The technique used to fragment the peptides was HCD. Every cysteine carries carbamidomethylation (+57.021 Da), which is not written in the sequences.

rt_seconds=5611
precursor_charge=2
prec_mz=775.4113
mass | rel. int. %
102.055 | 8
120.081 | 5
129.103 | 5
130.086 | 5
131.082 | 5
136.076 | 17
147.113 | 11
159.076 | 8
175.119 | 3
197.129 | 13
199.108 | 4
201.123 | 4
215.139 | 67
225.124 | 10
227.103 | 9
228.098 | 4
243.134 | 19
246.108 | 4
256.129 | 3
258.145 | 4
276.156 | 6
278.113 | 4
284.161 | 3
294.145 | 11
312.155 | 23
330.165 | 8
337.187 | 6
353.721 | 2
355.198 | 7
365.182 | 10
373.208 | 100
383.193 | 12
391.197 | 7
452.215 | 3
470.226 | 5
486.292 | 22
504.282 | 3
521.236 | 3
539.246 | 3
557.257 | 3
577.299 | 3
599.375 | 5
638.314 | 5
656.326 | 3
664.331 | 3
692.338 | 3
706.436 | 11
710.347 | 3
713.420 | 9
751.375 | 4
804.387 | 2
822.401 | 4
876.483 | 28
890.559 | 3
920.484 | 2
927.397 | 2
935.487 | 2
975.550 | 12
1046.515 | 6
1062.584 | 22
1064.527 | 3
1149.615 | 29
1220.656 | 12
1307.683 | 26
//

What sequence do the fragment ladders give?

The precursor has m/z 775.4113 and charge 2+, which gives a neutral mass of 1548.808 Da.

The y series goes from the C-terminus, and its starting value is water plus a proton (19.018):
y1 147.113: +128.095 = K
y2 276.156: +129.043 = E
y3 373.208: +97.052 = P
y4 486.292: +113.084 = L/I
y5 599.375: +113.083 = L/I
y6 713.420: +114.045 = N
y7 876.483: +163.063 = Y
y8 975.550: +99.067 = V
y9 1062.584: +87.034 = S
y10 1149.615: +87.031 = S
y11 1220.656: +71.041 = A
y12 1307.683: +87.027 = S
Difference between MH+ and the last y ion: 242.13 = a gap (could be E + L/I, or K + N, in either order)

b ions, from the N-terminus, starting at a proton (1.007):
b2 243.134: +242.127 = a gap (could be E + L/I, or K + N, in either order)
b3 330.165: +87.031 = S
b? 1064.527: +734.362 = unidentified residues

What the steps support is [242.127 Da]SASSVYNLLPEK; they leave the rest open. Leu and Ile weigh the same, so both are written L.

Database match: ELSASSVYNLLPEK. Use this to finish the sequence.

242.127: EL, 242.127 by calculation
Total: 1548.804 Da calculated, 1548.808 Da from the precursor.

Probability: 99%
What each peak is:
ion	m/z
y3	373.208
a2	215.139
y10	1149.615
y7	876.483
y12	1307.683
b3-H2O	312.155
y4	486.292
y9	1062.584
b2	243.134
Y immonium	136.076
y8	975.550
b4-H2O	383.193
y11	1220.656
y1	147.113
b2-H2O	225.124
y6	713.420
int(PE)	227.103
b3	330.165
a1	102.055
int(SA)	159.076
int(YNL)	391.197
y3-H2O	355.198
y2	276.156
b10-H2O	1046.515
b5-H2O	470.226
y1-H2O	129.103
int(SA-CO)	131.082
y5	599.375
y1-NH3	130.086
int(LS)	201.123
int(PE-CO)	199.108
int(YN)	278.113
int(SAS)	246.108
y2-H2O	258.145
int(SAS-H2O)	228.098
b7-H2O	656.326
b6-H2O	557.257
b10	1064.527
int(YNLL)	504.282